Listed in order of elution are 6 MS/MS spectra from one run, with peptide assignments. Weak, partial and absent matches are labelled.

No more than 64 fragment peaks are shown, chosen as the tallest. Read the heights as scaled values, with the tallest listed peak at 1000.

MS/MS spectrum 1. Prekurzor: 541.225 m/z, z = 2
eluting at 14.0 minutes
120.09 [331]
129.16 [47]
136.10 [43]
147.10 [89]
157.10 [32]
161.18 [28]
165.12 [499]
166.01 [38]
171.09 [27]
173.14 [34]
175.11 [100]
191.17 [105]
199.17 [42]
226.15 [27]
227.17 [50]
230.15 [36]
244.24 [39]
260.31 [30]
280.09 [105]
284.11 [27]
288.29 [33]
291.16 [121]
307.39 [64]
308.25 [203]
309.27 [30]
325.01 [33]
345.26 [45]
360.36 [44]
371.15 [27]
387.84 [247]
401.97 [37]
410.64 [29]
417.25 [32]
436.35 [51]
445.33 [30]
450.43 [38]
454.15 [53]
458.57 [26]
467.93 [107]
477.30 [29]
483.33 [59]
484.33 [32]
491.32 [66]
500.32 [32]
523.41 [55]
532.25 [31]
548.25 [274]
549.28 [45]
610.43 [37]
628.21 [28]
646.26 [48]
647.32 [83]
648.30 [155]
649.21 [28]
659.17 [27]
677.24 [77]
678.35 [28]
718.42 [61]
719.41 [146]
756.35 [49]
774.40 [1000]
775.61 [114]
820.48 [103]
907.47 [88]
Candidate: FC[Carbamidomethyl]PEGPSC[Carbamidomethyl]K
Confidence: near certain
Share of listed intensity explained: 46%
Source protein: Cleavage and polyadenylation specificity factor subunit 4 (CPSF4, O95639)
Cleavage: one end was not made by the enzyme
Annotated peaks:
  147.10 y1 +K
  307.39 y2 +C[Carbamidomethyl]
  491.32 y4 +PS
  548.25 y5 +G
  677.24 y6 +E
  774.40 y7 +P
  387.84 y7++
  467.93 y8++ +C[Carbamidomethyl]
  308.25 b2 +FC[Carbamidomethyl]
  129.16 y1-H2O
  756.35 y7-H2O
  291.16 b2-NH3
  280.09 a2
  907.47 a8
  549.28 y5 isotope
  678.35 y6 isotope

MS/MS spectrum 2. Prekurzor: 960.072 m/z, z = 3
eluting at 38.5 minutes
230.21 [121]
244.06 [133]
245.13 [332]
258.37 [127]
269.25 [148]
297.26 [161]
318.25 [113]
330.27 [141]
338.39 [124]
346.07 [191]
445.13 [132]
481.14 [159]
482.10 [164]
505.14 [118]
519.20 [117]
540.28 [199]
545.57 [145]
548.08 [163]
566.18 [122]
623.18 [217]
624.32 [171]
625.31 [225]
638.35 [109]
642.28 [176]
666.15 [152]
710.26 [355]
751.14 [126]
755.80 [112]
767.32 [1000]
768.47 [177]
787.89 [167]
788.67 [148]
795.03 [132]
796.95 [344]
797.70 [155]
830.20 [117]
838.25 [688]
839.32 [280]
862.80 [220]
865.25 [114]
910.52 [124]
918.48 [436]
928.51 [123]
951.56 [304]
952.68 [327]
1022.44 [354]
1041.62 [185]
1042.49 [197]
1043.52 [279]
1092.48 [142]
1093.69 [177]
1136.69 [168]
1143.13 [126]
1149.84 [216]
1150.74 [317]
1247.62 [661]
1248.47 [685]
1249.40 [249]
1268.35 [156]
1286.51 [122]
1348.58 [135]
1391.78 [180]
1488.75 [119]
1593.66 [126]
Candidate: SSSSNLGADDGYMPM[Oxidation]TPGAALAGSGSGSC[Carbamidomethyl]R as its M+1 isotope
Confidence: toss-up
Close rivals: SSSSNLGADDGYM[Oxidation]PMTPGAALAGSGSGSC[Carbamidomethyl]R as its M+1 isotope (long shot)
Positional isomers that this scan does not fully resolve.
Source protein: Insulin receptor substrate 2 (IRS2, Q9Y4H2)
Annotated peaks (top candidate):
  566.18 y5
  623.18 y6 +G
  710.26 y7 +S
  767.32 y8 +G
  838.25 y9 +A
  951.56 y10 +L
  1022.44 y11 +A
  1093.69 y12 +A
  1150.74 y13 +G
  1247.62 y14 +P
  1348.58 y15 +T
  796.95 y17++ +PM[Oxidation]
  862.80 y18++ +M
  928.51 b19++
  787.89 y17-H2O++
  244.06 b3-H2O
  445.13 b5-H2O
  768.47 y8 isotope
  839.32 y9 isotope

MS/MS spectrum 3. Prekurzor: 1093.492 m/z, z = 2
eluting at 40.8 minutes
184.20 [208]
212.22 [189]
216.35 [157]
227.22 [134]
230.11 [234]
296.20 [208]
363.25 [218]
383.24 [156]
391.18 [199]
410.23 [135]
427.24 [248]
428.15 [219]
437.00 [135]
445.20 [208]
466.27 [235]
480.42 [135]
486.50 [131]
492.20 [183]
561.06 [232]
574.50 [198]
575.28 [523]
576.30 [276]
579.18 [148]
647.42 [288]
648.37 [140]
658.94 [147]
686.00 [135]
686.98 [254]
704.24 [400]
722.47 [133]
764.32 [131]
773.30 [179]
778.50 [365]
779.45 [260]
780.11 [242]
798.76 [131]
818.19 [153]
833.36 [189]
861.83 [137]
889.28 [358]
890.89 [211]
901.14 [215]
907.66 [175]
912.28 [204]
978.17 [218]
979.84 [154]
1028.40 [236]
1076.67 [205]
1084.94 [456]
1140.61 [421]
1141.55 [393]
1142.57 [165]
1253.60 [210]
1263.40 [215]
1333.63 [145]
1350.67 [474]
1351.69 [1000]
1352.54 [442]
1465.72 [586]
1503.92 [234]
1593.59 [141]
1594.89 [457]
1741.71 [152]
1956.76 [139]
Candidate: QTTNFENPIYAQ[Deamidated]MENEQK
Confidence: toss-up
Close rivals: QTTNFEN[Deamidated]PIYAQMENEQK (long shot); QTTNFENPIYAQMENEQ[Deamidated]K (long shot); QTTNFENPIYAQMEN[Deamidated]EQK (long shot)
Positional isomers that this scan does not fully resolve.
Source protein: Low-density lipoprotein receptor-related protein 2 (LRP2, P98164)
Annotated peaks (top candidate):
  647.42 y5
  778.50 y6 +M
  907.66 y7 +Q[Deamidated]
  1141.55 y9 +YA
  1351.69 y11 +PI
  1465.72 y12 +N
  1594.89 y13 +E
  1741.71 y14 +F
  1956.76 y16 +TN
  230.11 b2 +QT
  445.20 b4 +TN
  1333.63 y11-H2O
  212.22 b2-H2O
  427.24 b4-H2O
  574.50 b5-H2O
  575.28 b5-NH3
  704.24 b6-NH3
  1028.40 b9-NH3
  1084.94 parent-H2O++
  648.37 y5 isotope
  1142.57 y9 isotope
  1352.54 y11 isotope

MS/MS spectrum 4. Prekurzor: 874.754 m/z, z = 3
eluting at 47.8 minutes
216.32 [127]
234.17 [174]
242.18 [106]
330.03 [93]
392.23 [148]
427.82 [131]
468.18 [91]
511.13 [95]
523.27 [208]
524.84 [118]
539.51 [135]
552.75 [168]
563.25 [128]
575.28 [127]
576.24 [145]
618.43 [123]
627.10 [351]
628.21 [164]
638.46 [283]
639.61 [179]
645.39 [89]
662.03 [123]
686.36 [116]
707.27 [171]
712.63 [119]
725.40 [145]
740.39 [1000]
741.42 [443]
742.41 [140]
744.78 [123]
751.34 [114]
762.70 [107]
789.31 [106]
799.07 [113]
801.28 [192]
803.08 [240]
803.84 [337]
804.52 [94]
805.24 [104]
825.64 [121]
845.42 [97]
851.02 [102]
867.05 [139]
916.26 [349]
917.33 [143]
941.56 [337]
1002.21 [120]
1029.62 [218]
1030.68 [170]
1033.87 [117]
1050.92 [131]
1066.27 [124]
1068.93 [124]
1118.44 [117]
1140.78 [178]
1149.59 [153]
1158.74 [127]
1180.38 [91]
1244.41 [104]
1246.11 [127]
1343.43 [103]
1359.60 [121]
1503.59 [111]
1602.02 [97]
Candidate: LM[Oxidation]TGHAIPPSQLDSQIDDFTGFSK as its M+1 isotope
Confidence: very likely
Share of listed intensity explained: 41%
Annotated peaks:
  234.17 y2 +SK
  539.51 y5 +TGF
  686.36 y6 +F
  916.26 y8 +DD
  1029.62 y9 +I
  1244.41 y11 +SQ
  1359.60 y12 +D
  941.56 y17++
  627.10 b6
  740.39 b7 +I
  1149.59 b11
  575.28 b11++
  801.28 y7 or y14++
  628.21 b6 isotope
  741.42 b7 isotope
  917.33 y8 isotope
  1030.68 y9 isotope

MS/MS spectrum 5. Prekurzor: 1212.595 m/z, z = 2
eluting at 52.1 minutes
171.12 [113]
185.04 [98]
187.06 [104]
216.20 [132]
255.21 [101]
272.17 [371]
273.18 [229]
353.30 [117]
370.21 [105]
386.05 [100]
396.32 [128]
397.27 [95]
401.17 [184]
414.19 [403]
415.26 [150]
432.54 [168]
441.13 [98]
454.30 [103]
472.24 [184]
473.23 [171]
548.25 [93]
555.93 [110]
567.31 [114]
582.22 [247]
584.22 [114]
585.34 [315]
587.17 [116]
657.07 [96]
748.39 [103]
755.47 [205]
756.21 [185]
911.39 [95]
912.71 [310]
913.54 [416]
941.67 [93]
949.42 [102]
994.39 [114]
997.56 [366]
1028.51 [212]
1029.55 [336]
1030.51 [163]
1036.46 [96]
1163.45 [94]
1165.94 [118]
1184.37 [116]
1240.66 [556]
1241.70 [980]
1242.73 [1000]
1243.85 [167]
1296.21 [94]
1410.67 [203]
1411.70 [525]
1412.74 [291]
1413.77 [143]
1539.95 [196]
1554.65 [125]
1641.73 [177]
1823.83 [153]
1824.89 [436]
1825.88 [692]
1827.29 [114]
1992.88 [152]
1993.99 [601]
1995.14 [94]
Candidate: ESNTPAPSTQ[Deamidated]GLPDSWGIIAEPR
Confidence: toss-up
Close rivals: ESNTPAPSTQGLPDSWGIIAEPR as its M+1 isotope (long shot)
The 1 Da shift has two readings: isotope or deamidation.
Source protein: Insulin receptor substrate 4 (IRS4, O14654)
Annotated peaks (top candidate):
  272.17 y2 +PR
  401.17 y3 +E
  472.24 y4 +A
  585.34 y5 +I
  755.47 y7 +GI
  941.67 y8 +W
  1028.51 y9 +S
  1240.66 y11 +PD
  1410.67 y13 +GL
  1539.95 y14 +Q[Deamidated]
  1824.89 y17 +PST
  912.71 y17++
  1992.88 y19 +PA
  255.21 y2-NH3
  454.30 y4-H2O
  567.31 y5-H2O
  414.19 b4-H2O
  582.22 b6-H2O
  1641.73 a16
  415.26 b4-H2O isotope

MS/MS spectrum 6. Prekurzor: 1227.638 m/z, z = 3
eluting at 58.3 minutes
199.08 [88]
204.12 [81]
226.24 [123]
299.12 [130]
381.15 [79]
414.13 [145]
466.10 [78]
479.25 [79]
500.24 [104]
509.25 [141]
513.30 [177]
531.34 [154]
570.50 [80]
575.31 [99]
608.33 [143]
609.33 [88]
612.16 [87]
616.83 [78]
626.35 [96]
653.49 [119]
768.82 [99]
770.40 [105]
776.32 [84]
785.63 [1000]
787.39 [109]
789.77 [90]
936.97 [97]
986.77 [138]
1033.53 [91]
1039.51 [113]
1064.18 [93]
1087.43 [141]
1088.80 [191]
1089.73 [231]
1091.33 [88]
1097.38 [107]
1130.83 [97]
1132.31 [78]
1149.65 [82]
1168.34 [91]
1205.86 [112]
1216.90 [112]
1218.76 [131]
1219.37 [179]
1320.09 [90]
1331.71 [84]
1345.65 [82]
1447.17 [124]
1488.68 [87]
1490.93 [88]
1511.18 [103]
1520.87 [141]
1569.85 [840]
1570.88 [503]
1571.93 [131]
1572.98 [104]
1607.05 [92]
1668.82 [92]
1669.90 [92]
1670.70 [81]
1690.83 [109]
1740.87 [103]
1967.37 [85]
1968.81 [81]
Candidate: SASGEVLGSWGGSGGTIPIVQAVPQ[Deamidated]GAETPRPLFQTK
Confidence: long shot
Close rivals: SASGEVLGSWGGSGGTIPIVQAVPQGAETPRPLFQ[Deamidated]TK (long shot); SASGEVLGSWGGSGGTIPIVQ[Deamidated]AVPQGAETPRPLFQTK (long shot)
Positional isomers that this scan does not fully resolve.
Annotated peaks (top candidate):
  986.77 y8
  1216.90 y10 +ET
  1740.87 y16
  1089.73 y20++
  1490.93 y29++
  531.34 b6
  1088.80 b12
  616.83 b14++ +SG
  513.30 b6-H2O
  626.35 b7-H2O
  770.40 b9-H2O

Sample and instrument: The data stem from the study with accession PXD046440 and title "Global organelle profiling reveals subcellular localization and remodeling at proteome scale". Species in the dataset: Homo sapiens and Human coronavirus OC43. The study maps the subcellular location of human proteins by immuno-capture of organelles and subcellular structures from HEK293 cells carrying CRISPR-introduced endogenous tags, followed by mass spectrometry. It also profiles how protein localization changes after infection with coronavirus OC43. A centrifugation-based nuclear/organelle/cytosol fractionation complements the immunoprecipitations. Recorded for this sample: strain: HEK293; material: cells. The peptides come from proteins digested with trypsin. Instrument: Orbitrap Fusion Lumos (fragmentation by HCD). Fragment m/z values are accurate only to about 0.5.